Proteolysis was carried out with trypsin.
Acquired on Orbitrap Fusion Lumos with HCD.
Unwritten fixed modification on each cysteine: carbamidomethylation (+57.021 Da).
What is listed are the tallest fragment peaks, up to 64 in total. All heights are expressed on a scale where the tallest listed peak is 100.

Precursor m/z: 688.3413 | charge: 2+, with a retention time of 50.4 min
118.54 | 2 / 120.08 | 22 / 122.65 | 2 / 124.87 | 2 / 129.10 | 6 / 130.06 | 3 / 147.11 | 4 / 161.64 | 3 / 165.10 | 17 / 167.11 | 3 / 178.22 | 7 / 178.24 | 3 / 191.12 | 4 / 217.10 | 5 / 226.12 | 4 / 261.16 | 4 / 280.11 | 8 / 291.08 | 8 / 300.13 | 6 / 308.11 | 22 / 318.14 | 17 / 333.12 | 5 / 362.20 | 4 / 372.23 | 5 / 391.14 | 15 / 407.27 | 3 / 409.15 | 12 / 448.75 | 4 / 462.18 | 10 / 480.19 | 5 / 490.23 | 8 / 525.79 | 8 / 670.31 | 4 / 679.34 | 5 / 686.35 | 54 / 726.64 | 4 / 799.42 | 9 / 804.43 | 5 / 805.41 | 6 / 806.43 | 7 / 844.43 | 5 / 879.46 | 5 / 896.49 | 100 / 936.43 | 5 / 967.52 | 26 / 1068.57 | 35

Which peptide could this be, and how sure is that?
1. FCTAPLPVNDNK: 99%

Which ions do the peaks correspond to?
y(8) (896.49); y(6) (686.35); y(10) (1068.57); y(9) (967.52); b(2) (308.11); imm. F (120.08); b(3)-H2O (391.14); b(3) (409.15); b(4)-H2O (462.18); y(7) (799.42); a(2) (280.11); y(4) (490.23); y(10)-H2O++ (525.79); y(1)-H2O (129.10); b(4) (480.19); y(8)-NH3 (879.46); internal CTA (333.12); p-H2O++ (679.34); y(1) (147.11); y(8)++ (448.75); y(2) (261.16); internal PLPV (407.27)